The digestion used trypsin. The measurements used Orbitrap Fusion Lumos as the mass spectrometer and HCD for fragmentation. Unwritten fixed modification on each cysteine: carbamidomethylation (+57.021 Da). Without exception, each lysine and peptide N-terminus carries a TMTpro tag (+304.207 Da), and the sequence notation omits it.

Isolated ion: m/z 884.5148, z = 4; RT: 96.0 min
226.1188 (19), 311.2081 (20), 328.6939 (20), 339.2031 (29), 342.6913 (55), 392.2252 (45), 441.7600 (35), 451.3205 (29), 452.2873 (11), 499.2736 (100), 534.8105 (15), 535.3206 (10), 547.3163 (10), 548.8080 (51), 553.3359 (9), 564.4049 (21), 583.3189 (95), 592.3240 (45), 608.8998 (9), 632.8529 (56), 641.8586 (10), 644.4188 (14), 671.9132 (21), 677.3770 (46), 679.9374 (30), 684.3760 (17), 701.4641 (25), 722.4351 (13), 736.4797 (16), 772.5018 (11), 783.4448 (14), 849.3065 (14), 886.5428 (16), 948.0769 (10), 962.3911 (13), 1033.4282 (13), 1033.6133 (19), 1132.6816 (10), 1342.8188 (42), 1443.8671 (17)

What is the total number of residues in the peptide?
28 residues.

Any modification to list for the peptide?
No, there is none to report.

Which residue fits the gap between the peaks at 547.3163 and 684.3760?
The residue matching the gap of 137.0597 is histidine (H), residue mass 137.0589.

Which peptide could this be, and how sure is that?
QNHVVDVSVAVSTPAGLITPIVFNAHIK
Match confidence: 98%

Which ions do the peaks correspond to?
- 226.1188: int(PAG)
- 339.2031: int(PAGL)
- 342.6913: b3^2
- 392.2252: b4^2
- 441.7600: b5^2
- 451.3205: y1
- 452.2873: int(PAGLI)
- 499.2736: b6^2
- 547.3163: b2
- 548.8080: b7^2
- 553.3359: int(PAGLIT)
- 564.4049: y2
- 583.3189: b8-H2O^2
- 592.3240: b8^2
- 632.8529: b9-H2O^2
- 641.8586: b9^2
- 671.9132: y9^2
- 677.3770: b10^2
- 684.3760: b3
- 701.4641: y3
- 722.4351: y10^2
- 772.5018: y4
- 783.4448: b4
- 886.5428: y5
- 948.0769: y15^2
- 1033.6133: y6
- 1132.6816: y7
- 1342.8188: y9
- 1443.8671: y10